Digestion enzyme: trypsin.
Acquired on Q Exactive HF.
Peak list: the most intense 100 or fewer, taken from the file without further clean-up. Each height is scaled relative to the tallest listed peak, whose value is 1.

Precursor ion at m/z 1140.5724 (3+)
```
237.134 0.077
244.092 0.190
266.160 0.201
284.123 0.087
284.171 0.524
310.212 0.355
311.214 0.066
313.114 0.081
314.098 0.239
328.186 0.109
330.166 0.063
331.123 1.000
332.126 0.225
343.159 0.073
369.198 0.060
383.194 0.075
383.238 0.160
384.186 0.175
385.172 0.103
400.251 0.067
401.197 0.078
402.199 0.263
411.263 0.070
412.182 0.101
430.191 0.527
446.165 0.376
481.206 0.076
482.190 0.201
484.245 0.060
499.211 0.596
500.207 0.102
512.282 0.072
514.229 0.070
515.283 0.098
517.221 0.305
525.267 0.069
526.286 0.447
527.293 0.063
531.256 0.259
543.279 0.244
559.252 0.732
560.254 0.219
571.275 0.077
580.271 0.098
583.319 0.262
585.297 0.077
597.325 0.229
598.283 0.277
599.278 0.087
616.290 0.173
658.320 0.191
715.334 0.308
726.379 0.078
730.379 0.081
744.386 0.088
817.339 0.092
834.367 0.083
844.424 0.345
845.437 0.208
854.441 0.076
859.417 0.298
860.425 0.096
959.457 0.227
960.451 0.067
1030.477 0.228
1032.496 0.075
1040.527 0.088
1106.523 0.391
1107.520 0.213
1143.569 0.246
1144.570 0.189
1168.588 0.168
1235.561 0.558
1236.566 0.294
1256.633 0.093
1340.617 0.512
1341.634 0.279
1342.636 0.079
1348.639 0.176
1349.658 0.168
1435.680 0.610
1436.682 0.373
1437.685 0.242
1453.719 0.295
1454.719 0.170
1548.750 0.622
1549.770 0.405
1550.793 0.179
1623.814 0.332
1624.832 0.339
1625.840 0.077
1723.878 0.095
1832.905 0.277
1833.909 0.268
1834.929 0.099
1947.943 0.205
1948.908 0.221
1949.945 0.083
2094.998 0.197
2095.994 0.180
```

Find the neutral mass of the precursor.
Computed: 3418.695 Da. Method: (m/z − 1.00728) × 3.

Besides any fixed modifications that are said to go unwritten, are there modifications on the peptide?
No modifications to list.

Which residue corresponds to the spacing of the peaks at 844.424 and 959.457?
Subtraction gives 115.033, which matches the residue mass of aspartate (D) (115.027).

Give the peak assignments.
{"331.123": "int. SQD", "1548.750": "y13", "1435.680": "y12", "499.211": "b5-H2O", "1235.561": "y10", "430.191": "int. VSQD", "284.171": "y2", "526.286": "int. PVLTD", "1106.523": "y9", "1436.682": "y12 M+1", "310.212": "int. VLP", "844.424": "y7", "517.221": "b5", "1236.566": "y10 M+1", "1832.905": "y16", "598.283": "b6-H2O", "1833.909": "y16 M+1", "402.199": "b4", "583.319": "y5", "1437.685": "y12 M+2", "597.325": "int. PVLTDA", "959.457": "y8", "332.126": "int. SQD M+1", "1107.520": "y9 M+1", "1947.943": "y17", "266.160": "y2-H2O", "2094.998": "y18", "2095.994": "y18 M+1", "1348.639": "y11", "384.186": "b4-H2O", "616.290": "b6", "383.238": "y3", "328.186": "int. DVL", "385.172": "b4-NH3", "500.207": "b5-NH3", "730.379": "y6", "313.114": "int. SQD-H2O", "343.159": "int. QDV", "512.282": "y4", "311.214": "int. VLP M+1", "527.293": "int. PVLTD M+1", "330.166": "int. LTD"}

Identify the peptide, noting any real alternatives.
SVSQDVLPVLTDAFDGNILSLEFDNFAEVHK
Match confidence: very high, 99%